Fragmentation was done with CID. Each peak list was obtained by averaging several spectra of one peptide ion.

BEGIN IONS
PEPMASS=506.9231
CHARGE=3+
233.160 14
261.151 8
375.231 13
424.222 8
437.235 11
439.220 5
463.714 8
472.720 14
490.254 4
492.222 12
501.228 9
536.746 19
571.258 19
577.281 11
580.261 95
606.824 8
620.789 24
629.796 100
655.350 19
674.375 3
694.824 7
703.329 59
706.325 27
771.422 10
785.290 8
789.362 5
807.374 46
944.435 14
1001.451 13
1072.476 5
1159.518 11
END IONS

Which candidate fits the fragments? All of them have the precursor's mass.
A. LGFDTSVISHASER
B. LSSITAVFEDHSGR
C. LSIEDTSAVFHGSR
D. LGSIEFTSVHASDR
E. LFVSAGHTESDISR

E = LFVSAGHTESDISR. b and y ions with a match: 1 for A, 2 for B, 1 for C, 1 for D and 15 for E.

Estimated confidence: 99%
Interpreted peaks:
  233.160 a2
  375.231 y3
  463.714 y8-H2O++
  472.720 y8++
  490.254 y4
  492.222 y9-H2O++
  501.228 y9++
  536.746 y10++
  571.258 y11-H2O++
  577.281 y5
  580.261 y11++
  620.789 y12-H2O++
  629.796 y12++
  694.824 y13-NH3++
  703.329 y13++
  706.325 y6
  789.362 y7-H2O
  807.374 y7
  944.435 y8
  1001.451 y9
  1072.476 y10
  1159.518 y11